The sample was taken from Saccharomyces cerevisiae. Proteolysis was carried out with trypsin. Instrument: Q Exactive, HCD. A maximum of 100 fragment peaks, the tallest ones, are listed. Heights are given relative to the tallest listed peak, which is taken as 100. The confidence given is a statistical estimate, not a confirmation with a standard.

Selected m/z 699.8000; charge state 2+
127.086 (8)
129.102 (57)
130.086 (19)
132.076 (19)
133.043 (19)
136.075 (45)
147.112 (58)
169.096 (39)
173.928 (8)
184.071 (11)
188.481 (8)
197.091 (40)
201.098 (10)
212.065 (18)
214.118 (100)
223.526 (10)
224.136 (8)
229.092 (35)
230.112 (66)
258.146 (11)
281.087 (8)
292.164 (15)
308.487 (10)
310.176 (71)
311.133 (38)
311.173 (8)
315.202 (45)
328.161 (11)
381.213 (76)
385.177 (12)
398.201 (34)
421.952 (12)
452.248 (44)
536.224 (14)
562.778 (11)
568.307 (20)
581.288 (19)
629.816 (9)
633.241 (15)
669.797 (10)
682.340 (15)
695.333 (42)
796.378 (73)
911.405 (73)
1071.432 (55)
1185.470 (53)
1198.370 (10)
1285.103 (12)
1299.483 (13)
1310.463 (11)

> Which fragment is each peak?
129.10 y1-H2O
130.09 y1-NH3
133.04 imm C(cam)
136.08 imm Y
147.11 y1
197.09 b2-NH3
201.10 internal NN-CO
214.12 b2
229.09 internal NN
292.16 y2-H2O
310.18 y2
311.13 b3-NH3
328.16 b3
381.21 y3
452.25 y4
536.22 y9^2+
581.29 y5
695.33 y6
796.38 y7
911.41 y8
1071.43 y9
1185.47 y10

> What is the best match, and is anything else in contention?
VNNC[+57.0215]DTNEAAYK, 99%